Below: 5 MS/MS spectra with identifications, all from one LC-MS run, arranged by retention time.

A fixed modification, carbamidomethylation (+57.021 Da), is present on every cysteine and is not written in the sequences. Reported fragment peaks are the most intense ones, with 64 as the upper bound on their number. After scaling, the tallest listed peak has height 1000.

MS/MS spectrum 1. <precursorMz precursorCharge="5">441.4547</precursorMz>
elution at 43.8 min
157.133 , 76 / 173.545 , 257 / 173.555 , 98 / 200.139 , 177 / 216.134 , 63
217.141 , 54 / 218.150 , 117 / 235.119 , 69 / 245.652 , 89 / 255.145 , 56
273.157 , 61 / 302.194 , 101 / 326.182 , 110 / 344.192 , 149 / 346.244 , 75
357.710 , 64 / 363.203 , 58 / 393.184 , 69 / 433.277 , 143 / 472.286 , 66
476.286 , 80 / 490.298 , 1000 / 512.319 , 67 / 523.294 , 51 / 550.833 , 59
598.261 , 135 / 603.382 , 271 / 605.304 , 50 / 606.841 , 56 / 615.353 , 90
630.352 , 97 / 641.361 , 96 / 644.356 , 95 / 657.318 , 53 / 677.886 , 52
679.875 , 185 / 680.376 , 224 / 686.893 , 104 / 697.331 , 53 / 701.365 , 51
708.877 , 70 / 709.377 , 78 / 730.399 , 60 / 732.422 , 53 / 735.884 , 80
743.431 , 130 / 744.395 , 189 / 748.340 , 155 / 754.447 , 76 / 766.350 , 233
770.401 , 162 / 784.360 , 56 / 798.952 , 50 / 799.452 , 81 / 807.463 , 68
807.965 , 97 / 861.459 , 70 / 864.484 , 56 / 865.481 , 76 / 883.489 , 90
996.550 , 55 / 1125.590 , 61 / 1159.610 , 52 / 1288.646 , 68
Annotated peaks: 157.133 = a2, 200.139 = y2-18, 216.134 = internal SK, 217.141 = y4(2+), 218.150 = y2, 245.652 = y5(2+), 255.145 = internal GSK-18, 273.157 = internal GSK, 302.194 = y6(2+), 344.192 = internal GSKA, 346.244 = y3, 357.710 = y7-18(2+), 363.203 = internal AKY, 433.277 = y4, 472.286 = y5-18, 476.286 = b4, 490.298 = y5, 512.319 = internal LRIE, 550.833 = b9(2+), 603.382 = y6, 630.352 = y11(2+), 677.886 = y12-18(2+), 686.893 = y12(2+), 701.365 = b6-17, 732.422 = y7, 743.431 = y13(2+), 798.952 = y14-17(2+), 799.452 = y14-17(2+)+i, 807.463 = y14(2+), 807.965 = y14(2+)+i, 861.459 = y8, 864.484 = y15(2+)
Candidate peptides:
1. LAKYNQILRIEEELGSKAK	99%
PTMs: none | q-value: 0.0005 | Order taken from the database: L1-Y4, I10-E11, A18-K19

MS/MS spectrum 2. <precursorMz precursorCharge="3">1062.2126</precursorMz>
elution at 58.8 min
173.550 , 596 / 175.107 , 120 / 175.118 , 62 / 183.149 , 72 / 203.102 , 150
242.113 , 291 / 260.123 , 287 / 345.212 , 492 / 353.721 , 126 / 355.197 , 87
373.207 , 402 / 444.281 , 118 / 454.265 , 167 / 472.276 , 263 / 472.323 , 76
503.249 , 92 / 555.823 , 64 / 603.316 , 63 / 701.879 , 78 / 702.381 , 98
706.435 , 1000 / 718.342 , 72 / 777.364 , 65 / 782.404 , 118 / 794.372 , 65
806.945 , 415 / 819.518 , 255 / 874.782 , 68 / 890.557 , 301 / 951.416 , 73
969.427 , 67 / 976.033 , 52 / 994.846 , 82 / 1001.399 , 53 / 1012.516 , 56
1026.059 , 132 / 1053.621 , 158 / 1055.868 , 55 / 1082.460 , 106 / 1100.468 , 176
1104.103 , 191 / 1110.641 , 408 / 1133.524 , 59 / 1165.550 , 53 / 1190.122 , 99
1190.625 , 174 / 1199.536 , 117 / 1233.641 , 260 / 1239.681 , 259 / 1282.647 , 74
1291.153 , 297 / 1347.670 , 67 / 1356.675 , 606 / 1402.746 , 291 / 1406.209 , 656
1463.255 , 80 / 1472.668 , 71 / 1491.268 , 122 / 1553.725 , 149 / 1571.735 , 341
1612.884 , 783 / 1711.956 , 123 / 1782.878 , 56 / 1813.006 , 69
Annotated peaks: 175.107 = a2, 175.118 = y1, 203.102 = b2, 242.113 = b3-18, 260.123 = b3, 345.212 = y6-17(2+), 353.721 = y6(2+), 355.197 = b4-18, 373.207 = b4, 444.281 = a5, 454.265 = b5-18, 472.276 = b5, 472.323 = y4, 503.249 = internal PIYE, 555.823 = y10(2+), 603.316 = b6, 701.879 = y12(2+), 702.381 = y12(2+)+i, 706.435 = y6, 718.342 = b7, 777.364 = b16-18(2+), 806.945 = y14(2+), 819.518 = y7, 890.557 = y8, 1026.059 = y18(2+), 1053.621 = y9, 1055.868 = precursor-18(3+), 1104.103 = y20(2+), 1110.641 = y10, 1133.524 = b12, 1190.122 = y22(2+), 1190.625 = y22(2+)+i, 1233.641 = y23(2+), 1239.681 = y11, 1282.647 = y24-17(2+), 1291.153 = y24(2+), 1402.746 = y12, 1406.209 = y26(2+), 1472.668 = b15, 1491.268 = y28(2+), 1553.725 = b16-18, 1571.735 = b16, 1612.884 = y14, 1711.956 = y15, 1813.006 = y16
Candidate peptides:
1. TTGIVMDSGDGVTHTVPIYEGYALPHAILR at M+1	90%
PTMs: none | Order taken from the database: G9-D10, G11-V12, T13-H14, P17-I18, P25-H26, A27-L29

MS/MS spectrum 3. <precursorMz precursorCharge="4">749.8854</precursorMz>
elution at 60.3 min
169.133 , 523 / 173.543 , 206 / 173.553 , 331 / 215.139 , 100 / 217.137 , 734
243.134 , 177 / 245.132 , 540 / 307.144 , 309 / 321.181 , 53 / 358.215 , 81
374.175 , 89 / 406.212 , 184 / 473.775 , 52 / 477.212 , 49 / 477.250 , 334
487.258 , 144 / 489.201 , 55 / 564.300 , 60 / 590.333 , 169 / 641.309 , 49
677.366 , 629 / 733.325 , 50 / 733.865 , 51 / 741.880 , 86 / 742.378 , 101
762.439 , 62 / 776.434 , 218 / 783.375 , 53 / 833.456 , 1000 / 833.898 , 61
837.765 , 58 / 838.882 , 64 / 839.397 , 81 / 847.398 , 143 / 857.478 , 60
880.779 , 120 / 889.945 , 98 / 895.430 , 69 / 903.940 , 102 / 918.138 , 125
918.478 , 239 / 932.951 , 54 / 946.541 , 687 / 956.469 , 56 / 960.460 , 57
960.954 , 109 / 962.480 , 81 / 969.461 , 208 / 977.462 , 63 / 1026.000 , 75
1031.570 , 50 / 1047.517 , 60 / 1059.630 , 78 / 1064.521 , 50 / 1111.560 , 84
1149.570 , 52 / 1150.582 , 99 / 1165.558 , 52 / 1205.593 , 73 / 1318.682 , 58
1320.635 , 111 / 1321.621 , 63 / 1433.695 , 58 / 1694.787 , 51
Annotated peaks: 215.139 = internal IE-28, 217.137 = a2, 243.134 = internal IE, 245.132 = b2, 307.144 = y2, 358.215 = b3, 374.175 = internal MIE, 406.212 = y3, 473.775 = y9(2+), 477.250 = y4, 487.258 = b4, 489.201 = internal IEMD, 590.333 = y5, 677.366 = y6, 733.325 = b6, 776.434 = y7, 833.456 = y8, 918.138 = y26(3+), 918.478 = y26(3+)+i, 946.541 = y9, 960.460 = b18-18(2+), 960.954 = b18-17(2+), 969.461 = b18(2+), 1026.000 = b19(2+), 1059.630 = y10
Candidate peptides:
1. LMIEMDGTENKSKFGANAILGVSLAVCK	90%
PTMs: only the fixed ones | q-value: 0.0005 | Order taken from the database: L1-M2, M5-D6, G7-A18, C27-K28

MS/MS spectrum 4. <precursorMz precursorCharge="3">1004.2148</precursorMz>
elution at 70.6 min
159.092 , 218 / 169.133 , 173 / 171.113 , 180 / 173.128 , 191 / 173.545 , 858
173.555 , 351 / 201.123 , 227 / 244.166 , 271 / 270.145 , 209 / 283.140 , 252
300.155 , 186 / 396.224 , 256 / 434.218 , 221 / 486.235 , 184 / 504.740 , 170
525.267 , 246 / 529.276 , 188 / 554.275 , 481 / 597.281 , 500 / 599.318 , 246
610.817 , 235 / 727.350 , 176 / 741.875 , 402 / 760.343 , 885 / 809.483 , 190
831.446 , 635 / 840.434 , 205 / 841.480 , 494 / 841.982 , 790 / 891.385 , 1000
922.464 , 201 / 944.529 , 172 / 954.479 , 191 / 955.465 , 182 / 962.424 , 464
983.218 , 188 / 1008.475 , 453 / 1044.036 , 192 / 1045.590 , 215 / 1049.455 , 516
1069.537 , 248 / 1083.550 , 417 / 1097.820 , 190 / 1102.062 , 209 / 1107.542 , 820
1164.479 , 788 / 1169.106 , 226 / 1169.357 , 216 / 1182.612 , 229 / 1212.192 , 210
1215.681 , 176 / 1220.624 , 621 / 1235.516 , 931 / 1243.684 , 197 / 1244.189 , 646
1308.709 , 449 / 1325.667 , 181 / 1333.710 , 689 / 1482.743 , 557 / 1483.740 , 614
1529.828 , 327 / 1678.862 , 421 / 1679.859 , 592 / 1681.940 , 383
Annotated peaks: 244.166 = y2, 283.140 = b3, 396.224 = b4, 525.267 = b5, 809.483 = y15-64(2+), 841.480 = y15(2+), 841.982 = y15(2+)+i, 922.464 = b10, 1069.537 = b11, 1182.612 = b12, 1243.684 = y23(2+), 1333.710 = b25(2+), 1681.940 = y15
Candidate peptides:
1. APNLEGGPSVFIFPPNIKDVLM(+15.99)ISLTPK	90%
PTMs: oxidation on M22 | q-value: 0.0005 | Order taken from the database: A1-N3, G6-V10, P14-L25, P27-K28

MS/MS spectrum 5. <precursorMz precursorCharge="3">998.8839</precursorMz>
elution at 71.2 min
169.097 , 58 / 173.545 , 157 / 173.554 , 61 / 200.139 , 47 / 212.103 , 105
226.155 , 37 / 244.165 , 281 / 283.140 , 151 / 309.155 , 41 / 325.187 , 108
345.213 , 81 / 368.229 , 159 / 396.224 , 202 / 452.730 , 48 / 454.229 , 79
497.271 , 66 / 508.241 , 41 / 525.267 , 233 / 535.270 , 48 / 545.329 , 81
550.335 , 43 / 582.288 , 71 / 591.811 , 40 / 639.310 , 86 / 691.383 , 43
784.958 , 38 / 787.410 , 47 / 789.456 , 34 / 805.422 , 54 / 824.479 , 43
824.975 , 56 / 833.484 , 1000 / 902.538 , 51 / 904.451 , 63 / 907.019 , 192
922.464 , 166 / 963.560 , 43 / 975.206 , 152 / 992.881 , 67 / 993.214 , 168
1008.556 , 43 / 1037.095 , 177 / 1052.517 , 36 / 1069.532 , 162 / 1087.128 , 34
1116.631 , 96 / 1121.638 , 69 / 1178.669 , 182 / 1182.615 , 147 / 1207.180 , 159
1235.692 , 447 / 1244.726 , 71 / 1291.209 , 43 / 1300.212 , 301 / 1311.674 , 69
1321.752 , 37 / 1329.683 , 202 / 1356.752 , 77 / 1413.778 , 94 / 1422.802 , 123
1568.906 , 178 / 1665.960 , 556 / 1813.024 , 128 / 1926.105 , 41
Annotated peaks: 169.097 = b2, 212.103 = internal PN, 226.155 = y2-18, 244.165 = y2, 283.140 = b3, 309.155 = internal PPN, 325.187 = internal PNL, 345.213 = y3, 368.229 = a4, 396.224 = b4, 454.229 = internal PNLE, 497.271 = a5, 508.241 = b5-17, 525.267 = b5, 545.329 = y5, 550.335 = internal PPNIK, 582.288 = b6, 639.310 = b7, 691.383 = internal PSVFIF, 784.958 = y14(2+), 789.456 = y7, 824.479 = y15-18(2+), 824.975 = y15-17(2+), 833.484 = y15(2+), 902.538 = y8, 904.451 = b10-18, 907.019 = y16(2+), 922.464 = b10, 963.560 = y17(2+), 975.206 = y27(3+), 992.881 = precursor-18(3+), 993.214 = precursor-17(3+), 1037.095 = y18(2+), 1069.532 = b11, 1116.631 = y10, 1121.638 = y20-17(2+), 1178.669 = y21(2+), 1182.615 = b12, 1207.180 = y22(2+), 1235.692 = y23(2+), 1244.726 = y11, 1291.209 = y24-18(2+), 1300.212 = y24(2+), 1311.674 = b13-18, 1329.683 = b13, 1356.752 = y25(2+), 1413.778 = y26(2+), 1568.906 = y14, 1665.960 = y15, 1813.024 = y16, 1926.105 = y17
Candidate peptides:
1. APNLEGGPSVFIFPPNIKDVLMISLTPK	85%
2. PANLEGGPSVFIFPPNIKDVLMISLTPK	10%
PTMs: none | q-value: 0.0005 | Order taken from the database: P8-V10, P15-I17, D19-V20, M22-I23, S24-L25, P27-K28

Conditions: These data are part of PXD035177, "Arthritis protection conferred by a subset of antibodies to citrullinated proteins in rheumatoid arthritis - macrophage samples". The sample was obtained from Mus musculus. LPS-stimulated macrophage membrane/cytosolic protein extract immunoprecipitated with biotinylated antibodies on streptavidin beads; DTT/iodoacetamide, trypsin digestion, C18 desalting; nanoLC C18 50 cm, 80 min gradient, Orbitrap Fusion Lumos. Sample details: material: macrophage protein extract; treatment: LPS stimulation overnight; dose: 500 ng/ml LPS; extract: immunoprecipitation with biotinylated monoclonal antibody. Digestion of the proteins employed trypsin. Note that the data were acquired on Orbitrap Fusion Lumos with HCD fragmentation.